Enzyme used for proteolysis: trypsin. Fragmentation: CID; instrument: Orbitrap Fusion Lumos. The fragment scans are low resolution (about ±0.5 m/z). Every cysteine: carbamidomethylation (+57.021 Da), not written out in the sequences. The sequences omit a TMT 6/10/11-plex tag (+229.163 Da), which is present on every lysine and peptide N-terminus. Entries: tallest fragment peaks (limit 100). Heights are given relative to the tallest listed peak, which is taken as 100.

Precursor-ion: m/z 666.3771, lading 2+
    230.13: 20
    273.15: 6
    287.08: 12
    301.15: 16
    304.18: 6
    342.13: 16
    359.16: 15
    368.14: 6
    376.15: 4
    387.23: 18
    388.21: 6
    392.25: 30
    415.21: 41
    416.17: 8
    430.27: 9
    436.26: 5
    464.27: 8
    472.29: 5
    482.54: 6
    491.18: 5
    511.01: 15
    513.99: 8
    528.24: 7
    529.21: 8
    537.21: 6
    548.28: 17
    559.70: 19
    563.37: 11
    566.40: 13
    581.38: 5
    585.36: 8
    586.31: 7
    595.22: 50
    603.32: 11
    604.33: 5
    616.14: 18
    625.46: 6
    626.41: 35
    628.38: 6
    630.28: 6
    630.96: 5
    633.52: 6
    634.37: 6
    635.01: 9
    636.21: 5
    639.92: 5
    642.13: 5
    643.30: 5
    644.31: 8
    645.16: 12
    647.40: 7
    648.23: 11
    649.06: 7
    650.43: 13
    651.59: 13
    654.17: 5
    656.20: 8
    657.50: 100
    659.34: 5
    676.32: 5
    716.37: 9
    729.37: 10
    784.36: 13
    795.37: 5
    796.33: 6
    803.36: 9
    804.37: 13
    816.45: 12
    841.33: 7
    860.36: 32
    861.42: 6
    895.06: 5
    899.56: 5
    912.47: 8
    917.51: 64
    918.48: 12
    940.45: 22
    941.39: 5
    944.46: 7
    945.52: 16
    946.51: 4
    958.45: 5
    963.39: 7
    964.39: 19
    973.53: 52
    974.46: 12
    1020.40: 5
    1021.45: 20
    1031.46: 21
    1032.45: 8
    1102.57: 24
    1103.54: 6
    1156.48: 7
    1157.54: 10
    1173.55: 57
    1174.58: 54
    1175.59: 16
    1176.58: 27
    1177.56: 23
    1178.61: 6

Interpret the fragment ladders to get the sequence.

The 2+ precursor ion, m/z 666.3771, has neutral mass 1330.740 Da.

Here is the y series, read from the C-terminus and starting from water plus a proton (19.018):
y? 359.16: +340.14 = a gap of unknown composition
y? 472.29: +113.13 = L/I
y? 529.21: +56.92 = G
y? 616.14: +86.93 = S
y? 729.37: +113.23 = L/I
y? 816.45: +87.08 = S
y? 944.46: +128.01 = Q
y? 1031.46: +87.00 = S
Gap from the last y ion to MH+: 300.29 = A with the terminal +229.16

b-ion series, N-terminus onward, starting at 1.007 (a proton):
b1 301.15: +300.14 = A with the terminal +229.16
b? 603.32: +302.17 = a gap of unknown composition
b? 716.37: +113.05 = L/I
b? 803.36: +86.99 = S
b? 860.36: +57.00 = G
b? 973.53: +113.17 = L/I
b? 1157.54: +184.01 = possibly A + L/I, or P + S (order not shown)
How far from the last b ion to MH+ minus water? 156.20 = R

These singly charged ions give only part of the sequence: ASQSLSGL{184.01}R. Any L could be I.

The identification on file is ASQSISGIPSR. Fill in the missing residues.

PS weighs 184.085, for the gap of 184.01.
Its calculated mass is 1330.741 Da, and the precursor gives 1330.740.

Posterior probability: 0.99
Marked peaks: {"273.15": "a1", "301.15": "b1", "342.13": "y3-NH3", "359.16": "y3", "472.29": "y4", "529.21": "y5", "585.36": "b4-H2O", "603.32": "b4", "604.33": "b4 13C", "616.14": "y6", "657.50": "prec-H2O^2+", "716.37": "b5", "729.37": "y7", "803.36": "b6", "816.45": "y8", "860.36": "b7", "861.42": "b7 13C", "944.46": "y9", "973.53": "b8", "974.46": "b8 13C", "1031.46": "y10", "1032.45": "y10 13C", "1157.54": "b10"}